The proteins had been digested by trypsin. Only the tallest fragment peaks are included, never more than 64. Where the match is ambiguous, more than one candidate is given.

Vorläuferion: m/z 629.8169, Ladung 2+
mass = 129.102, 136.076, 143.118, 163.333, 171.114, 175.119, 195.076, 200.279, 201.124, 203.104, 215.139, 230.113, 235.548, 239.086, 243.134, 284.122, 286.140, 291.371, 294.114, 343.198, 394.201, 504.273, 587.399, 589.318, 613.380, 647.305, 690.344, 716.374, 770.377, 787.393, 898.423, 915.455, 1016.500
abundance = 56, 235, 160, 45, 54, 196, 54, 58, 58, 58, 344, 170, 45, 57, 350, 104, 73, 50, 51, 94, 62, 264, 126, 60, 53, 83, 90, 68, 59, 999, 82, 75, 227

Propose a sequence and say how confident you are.
LETQPADLSER (prob. 0.99)

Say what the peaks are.
y1 175.12, LS internal 201.12, a2 215.14, TQ internal 230.11, b2 243.13, PAD internal 284.12, y7++ 394.20, y4 504.27, y6 690.34, y7 787.39, y8-NH3 898.42, y8 915.46, y9 1016.50